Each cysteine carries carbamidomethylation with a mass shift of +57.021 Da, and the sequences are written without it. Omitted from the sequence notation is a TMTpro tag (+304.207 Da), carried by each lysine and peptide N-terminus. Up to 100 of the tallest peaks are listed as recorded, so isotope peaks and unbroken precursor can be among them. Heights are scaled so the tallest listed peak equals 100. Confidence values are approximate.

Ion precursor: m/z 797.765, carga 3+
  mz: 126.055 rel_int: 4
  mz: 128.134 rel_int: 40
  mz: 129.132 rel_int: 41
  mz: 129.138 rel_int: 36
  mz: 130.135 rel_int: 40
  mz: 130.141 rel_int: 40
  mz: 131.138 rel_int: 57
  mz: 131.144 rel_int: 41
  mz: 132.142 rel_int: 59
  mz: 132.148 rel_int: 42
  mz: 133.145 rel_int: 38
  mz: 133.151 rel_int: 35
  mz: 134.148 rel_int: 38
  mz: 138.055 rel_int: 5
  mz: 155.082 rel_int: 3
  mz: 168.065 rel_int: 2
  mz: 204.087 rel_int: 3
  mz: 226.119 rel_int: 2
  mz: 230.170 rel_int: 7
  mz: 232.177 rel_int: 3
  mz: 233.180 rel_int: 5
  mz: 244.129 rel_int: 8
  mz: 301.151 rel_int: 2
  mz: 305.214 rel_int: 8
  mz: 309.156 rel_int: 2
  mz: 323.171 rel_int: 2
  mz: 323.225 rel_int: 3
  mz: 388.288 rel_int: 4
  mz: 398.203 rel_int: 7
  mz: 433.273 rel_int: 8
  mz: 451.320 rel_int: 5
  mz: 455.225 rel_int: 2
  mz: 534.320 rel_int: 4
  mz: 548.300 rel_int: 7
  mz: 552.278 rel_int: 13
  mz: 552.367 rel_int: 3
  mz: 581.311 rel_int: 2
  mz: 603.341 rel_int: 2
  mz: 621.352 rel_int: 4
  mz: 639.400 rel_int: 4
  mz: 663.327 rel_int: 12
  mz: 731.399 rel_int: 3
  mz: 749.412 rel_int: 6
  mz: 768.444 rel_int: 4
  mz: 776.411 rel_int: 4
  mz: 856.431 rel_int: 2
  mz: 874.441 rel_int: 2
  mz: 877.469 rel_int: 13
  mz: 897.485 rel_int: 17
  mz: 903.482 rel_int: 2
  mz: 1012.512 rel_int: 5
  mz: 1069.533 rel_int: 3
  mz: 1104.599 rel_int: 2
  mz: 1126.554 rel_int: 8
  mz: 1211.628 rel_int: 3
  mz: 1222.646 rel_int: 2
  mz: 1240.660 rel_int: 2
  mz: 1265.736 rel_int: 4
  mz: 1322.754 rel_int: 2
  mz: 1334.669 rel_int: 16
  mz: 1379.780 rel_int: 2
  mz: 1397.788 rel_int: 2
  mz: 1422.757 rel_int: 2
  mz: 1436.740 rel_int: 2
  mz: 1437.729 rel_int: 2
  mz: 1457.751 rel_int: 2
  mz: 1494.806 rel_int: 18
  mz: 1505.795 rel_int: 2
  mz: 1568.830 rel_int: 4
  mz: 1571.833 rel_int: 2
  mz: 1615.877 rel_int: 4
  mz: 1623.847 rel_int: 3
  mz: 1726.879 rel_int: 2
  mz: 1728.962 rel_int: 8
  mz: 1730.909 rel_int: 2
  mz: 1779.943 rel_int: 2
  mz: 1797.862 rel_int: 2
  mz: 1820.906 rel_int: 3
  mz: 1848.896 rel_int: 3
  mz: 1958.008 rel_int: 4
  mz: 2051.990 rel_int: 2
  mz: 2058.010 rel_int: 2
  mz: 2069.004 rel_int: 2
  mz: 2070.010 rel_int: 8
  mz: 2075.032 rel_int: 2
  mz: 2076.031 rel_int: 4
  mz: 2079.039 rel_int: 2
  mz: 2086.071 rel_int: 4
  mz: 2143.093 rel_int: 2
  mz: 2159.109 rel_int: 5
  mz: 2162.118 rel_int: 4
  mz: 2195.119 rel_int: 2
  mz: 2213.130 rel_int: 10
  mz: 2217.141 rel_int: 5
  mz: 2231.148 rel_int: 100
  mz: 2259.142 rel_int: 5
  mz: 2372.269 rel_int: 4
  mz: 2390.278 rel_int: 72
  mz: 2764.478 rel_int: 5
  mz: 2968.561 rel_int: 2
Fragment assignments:
mz,ion
128.134,reporter
129.132,reporter
129.138,reporter
130.135,reporter
130.141,reporter
131.138,reporter
131.144,reporter
132.142,reporter
132.148,reporter
133.145,reporter
133.151,reporter
134.148,reporter
305.214,whole tag
433.273,b1
451.320,y1
548.300,b2
552.367,y2
639.400,y3
663.327,b3
768.444,y4
776.411,b4
897.485,y5
1012.512,y6
1069.533,y7
1126.554,y8
1265.736,b6
1322.754,b7
1379.780,b8
1494.806,b9
1615.877,y10
1623.847,b10
1728.962,y11
Peptide: QDDLGKGGN[Deamidated]EESTK, probability 0.99
Chemical formula: C82[13C]21H170N20[15N]6O37; Calculated monoisotopic mass: 2390.2747 Da; Bond coverage: 12 of 13; Protein match: Superoxide dismutase [Cu-Zn] (Sod1, P07632); Protein positions: 124-137; Taxon: Rattus norvegicus; Residues the ladder does not order: G5-K6

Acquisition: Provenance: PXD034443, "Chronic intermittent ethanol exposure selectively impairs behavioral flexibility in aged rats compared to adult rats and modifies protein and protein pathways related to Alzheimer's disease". Sample from Rattus norvegicus. Experimental condition: material: hippocampus; time: aged (70 weeks old at start); tmt mix: ethanol gavage and water gavage rats; fraction: 16. Protein cleavage by trypsin. Measurements were performed with Q Exactive HF as the instrument.